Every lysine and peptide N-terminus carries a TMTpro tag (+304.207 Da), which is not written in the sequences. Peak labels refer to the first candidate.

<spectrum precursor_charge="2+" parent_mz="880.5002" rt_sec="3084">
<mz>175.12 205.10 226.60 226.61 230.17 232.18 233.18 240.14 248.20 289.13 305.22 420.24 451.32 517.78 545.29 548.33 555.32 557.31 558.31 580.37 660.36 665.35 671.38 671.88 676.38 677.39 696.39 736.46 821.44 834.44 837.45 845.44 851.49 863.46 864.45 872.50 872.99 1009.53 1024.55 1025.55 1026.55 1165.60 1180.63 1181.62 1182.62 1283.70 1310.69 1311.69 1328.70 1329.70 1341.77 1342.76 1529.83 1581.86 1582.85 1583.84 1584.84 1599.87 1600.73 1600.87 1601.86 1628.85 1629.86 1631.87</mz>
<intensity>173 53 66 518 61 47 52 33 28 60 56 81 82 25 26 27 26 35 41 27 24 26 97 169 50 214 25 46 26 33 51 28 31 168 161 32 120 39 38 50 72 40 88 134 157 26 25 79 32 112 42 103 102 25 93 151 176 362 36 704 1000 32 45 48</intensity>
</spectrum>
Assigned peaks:
tag ion 305.22
b1 420.24
y1 451.32
y2 580.37
y4 736.46
y5 851.49
b6 1024.55
b8 1180.63
Shortlist:
1. DLGYRDGVEK, probability 90%
Modifications: only the fixed ones
Formula: C65[13C]14H128N16[15N]4O24
Monoisotopic mass: 1758.9761 Da
Intensity explained: 7%
Bonds covered: 5 of 9
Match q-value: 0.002
Protein: Brain-enriched guanylate kinase-associated protein (Begain, Q68EF6)
Location: 206-215
Organism: Mus musculus
Order not shown by the fragments: L2-R5, G7-V8

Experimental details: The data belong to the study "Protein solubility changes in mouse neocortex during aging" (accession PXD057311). Species: Mus musculus. Sample details: run type: fraction series; material: neocortex; fraction: basic pH fraction 64. Proteolysis: trypsin. Mass spectrometer: Orbitrap Exploris 480. Fragmentation method: HCD.